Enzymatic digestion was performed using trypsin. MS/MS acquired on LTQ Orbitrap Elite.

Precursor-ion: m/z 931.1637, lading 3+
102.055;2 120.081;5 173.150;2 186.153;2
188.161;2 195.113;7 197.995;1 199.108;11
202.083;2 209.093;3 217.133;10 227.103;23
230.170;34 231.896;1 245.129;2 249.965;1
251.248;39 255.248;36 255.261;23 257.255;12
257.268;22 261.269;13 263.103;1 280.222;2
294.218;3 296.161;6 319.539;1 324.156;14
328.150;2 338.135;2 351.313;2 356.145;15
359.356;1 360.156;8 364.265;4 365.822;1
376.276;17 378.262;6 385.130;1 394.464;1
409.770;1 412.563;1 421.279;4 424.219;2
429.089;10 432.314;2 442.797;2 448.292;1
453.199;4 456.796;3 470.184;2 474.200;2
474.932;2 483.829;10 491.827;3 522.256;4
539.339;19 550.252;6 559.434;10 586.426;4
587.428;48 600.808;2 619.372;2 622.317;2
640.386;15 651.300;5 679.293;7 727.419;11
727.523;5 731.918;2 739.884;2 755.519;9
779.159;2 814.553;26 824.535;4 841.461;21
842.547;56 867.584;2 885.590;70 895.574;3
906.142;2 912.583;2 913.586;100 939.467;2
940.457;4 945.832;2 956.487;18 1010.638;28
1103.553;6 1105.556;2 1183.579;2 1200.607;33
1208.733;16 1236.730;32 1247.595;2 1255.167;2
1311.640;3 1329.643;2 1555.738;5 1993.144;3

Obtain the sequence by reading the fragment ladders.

Precursor (3+) at m/z 931.1637: neutral mass 2790.469 Da.

From a start of water plus a proton (19.018), the y ions read from the C-terminal end:
y1 376.276: +357.258 = K(+229.16)
y2 539.339: +163.063 = Y
y3 640.386: +101.047 = T
y4 727.419: +87.033 = S
y5 841.461: +114.042 = N
y6 956.487: +115.026 = D
y7 1103.553: +147.066 = F
y8 1200.607: +97.054 = P
y9 1329.643: +129.036 = E
y11 1555.738: +226.095 = a gap (could be E + P, in either order)
Last y ion to whole peptide (MH+): 1235.74 = a gap, not read here

In the b series, reading runs from the N-terminus and begins at a proton (1.007):
b1 587.428: +586.421 = K(+229.16) with the terminal +229.16
b3 755.519: +168.091 = a gap (could be A + P, in either order)
b4 842.547: +87.028 = S
b5 913.586: +71.039 = A
b6 1010.638: +97.052 = P
b8 1236.730: +226.092 = a gap (could be E + P, in either order)

Sequence with mass gaps: [+229.1629]-K[+229.1629]<168.091>SAP<226.092><226.095>EPFDNSTYK[+229.1629].

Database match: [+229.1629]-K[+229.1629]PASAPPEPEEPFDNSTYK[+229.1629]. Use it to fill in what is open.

The gap of 168.091 is PA, calculated 168.090.
The gap of 226.092 is PE, calculated 226.095.
The gap of 226.095 is PE, calculated 226.095.
Peptide mass: 2790.468 Da (calculated).

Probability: 0.99
Assignments: {"102.055": "imm E", "120.081": "imm F", "195.113": "internal PP", "199.108": "internal PE-CO", "202.083": "internal NS", "209.093": "internal PE-H2O", "217.133": "internal PF-CO", "227.103": "internal PE", "230.170": "tag ion", "245.129": "internal PF", "263.103": "internal FD", "294.218": "b1 2+", "324.156": "internal PPE", "338.135": "internal EPE-H2O", "356.145": "internal EPE", "360.156": "internal PFD", "376.276": "y1", "378.262": "b3 2+", "424.219": "internal PASAP", "448.292": "b5-H2O 2+", "453.199": "internal PEPE", "474.200": "internal PFDN", "539.339": "y2", "550.252": "internal PPEPE", "559.434": "a1", "587.428": "b1", "600.808": "y8 2+", "640.386": "y3", "679.293": "internal PPEPEE", "727.419": "y4", "727.523": "a3", "731.918": "b10 2+", "755.519": "b3", "814.553": "a4", "824.535": "b4-H2O", "841.461": "y5", "842.547": "b4", "885.590": "a5", "895.574": "b5-H2O", "913.586": "b5", "939.467": "y6-NH3", "956.487": "y6", "1010.638": "b6", "1103.553": "y7", "1183.579": "y8-NH3", "1200.607": "y8", "1208.733": "a8", "1236.730": "b8", "1311.640": "y9-H2O", "1329.643": "y9", "1555.738": "y11"}